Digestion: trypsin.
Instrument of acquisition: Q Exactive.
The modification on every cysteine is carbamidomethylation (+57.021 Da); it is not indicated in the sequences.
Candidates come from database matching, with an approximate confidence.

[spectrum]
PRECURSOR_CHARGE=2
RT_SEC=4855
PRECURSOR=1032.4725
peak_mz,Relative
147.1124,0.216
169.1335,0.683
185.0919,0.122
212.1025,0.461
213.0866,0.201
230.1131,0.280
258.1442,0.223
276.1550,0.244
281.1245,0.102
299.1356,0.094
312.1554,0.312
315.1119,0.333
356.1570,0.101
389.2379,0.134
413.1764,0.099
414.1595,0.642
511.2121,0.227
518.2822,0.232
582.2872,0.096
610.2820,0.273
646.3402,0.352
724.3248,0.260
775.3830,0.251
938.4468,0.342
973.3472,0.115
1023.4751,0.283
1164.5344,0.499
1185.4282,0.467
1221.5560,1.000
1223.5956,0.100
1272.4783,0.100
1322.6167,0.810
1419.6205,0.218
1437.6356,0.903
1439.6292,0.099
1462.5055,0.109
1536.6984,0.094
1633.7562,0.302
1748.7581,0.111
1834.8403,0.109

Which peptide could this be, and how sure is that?
QTSGGPVDTGPEYQ(deam)QELEK
Probability correct: 0.95

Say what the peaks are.
y1 +K = 147.1124 | y2 +E = 276.1550 | y3 +L = 389.2379 | y4 +E = 518.2822 | y5 +Q = 646.3402 | y6 +Q(deam) = 775.3830 | y7 +Y = 938.4468 | y9 +PE = 1164.5344 | y10 +G = 1221.5560 | y11 +T = 1322.6167 | y12 +D = 1437.6356 | y13 +V = 1536.6984 | y14 +P = 1633.7562 | y17 +SGG = 1834.8403 | b2 +QT = 230.1131 | y2-H2O = 258.1442 | y12-H2O = 1419.6205 | b2-H2O = 212.1025 | b2-NH3 = 213.0866 | b3-H2O = 299.1356 | b4-H2O = 356.1570 | b5-H2O = 413.1764 | b5-NH3 = 414.1595 | b6-NH3 = 511.2121 | b7-NH3 = 610.2820 | b8-H2O = 724.3248 | precursor-H2O^2+ = 1023.4751 | int PVD = 312.1554

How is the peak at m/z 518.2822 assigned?
What appears at m/z 518.2822 is y4, namely the last 4 residues (ELEK), charge 1+.